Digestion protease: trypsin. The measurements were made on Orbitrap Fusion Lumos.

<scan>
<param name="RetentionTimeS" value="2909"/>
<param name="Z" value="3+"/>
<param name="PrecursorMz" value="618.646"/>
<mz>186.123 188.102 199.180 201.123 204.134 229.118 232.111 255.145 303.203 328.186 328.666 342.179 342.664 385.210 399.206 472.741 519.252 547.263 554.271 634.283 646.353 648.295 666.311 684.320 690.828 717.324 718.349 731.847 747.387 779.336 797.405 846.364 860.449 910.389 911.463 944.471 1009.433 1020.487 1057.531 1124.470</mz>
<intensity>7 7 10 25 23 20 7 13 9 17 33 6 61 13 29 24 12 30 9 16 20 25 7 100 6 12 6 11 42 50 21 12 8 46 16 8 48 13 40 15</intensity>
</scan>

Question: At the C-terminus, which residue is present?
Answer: Lysine, written K.

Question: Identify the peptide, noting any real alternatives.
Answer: QRFDHIFYTGNTAVGK - very high, 99%

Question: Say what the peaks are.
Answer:
y2-H2O	186.12
y2	204.13
y3	303.20
b5^2	342.66
b6^2	399.21
b7^2	472.74
b4	547.26
b8^2	554.27
y7	646.35
b5-H2O	666.31
b5	684.32
b12-H2O^2	731.85
b6	797.41
b7	944.47
y10	1057.53

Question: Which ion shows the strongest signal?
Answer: The peak at m/z 684.320 is assigned to b5, which represents the first 5 residues (QRFDH), charge 1+.

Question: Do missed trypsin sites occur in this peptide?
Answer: No cut occurred after R2, so the count is 1.

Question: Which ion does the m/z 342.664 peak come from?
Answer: Identity of m/z 342.664: b5^2 - the first 5 residues (QRFDH), charge 2+.